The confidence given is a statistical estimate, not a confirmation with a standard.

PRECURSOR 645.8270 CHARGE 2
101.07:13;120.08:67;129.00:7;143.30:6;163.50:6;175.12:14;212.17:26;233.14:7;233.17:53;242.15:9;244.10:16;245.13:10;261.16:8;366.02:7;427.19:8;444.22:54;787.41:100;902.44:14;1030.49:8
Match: FLQDPFVPGDR (99%)
Chemical formula: C60H87N15O17; Calculated monoisotopic mass: 1289.6404 Da; Precursor error: -0.8 ppm; Share of listed intensity explained: 86%; Backbone bonds with an ion: 5 of 10; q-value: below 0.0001; From protein: Surfactin synthase subunit 1 (srfAA, P27206); Location: 828-838; Organism: Bacillus subtilis; Precursor neutral mass: 1289.639 Da
Interpreted peaks:
* 101.07 = Imm-Q
* 120.08 = Imm-F
* 175.12 = y1
* 233.17 = a2
* 242.15 = LQ internal
* 244.10 = QD internal
* 245.13 = PF internal
* 261.16 = b2
* 427.19 = y4-NH3
* 444.22 = y4
* 787.41 = y7
* 902.44 = y8
* 1030.49 = y9

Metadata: The sample originates from Bacillus subtilis subsp. subtilis str. 168. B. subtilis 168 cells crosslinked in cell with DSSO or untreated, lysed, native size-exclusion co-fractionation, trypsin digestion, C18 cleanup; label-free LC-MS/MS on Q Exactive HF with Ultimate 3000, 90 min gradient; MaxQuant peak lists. Digested with trypsin.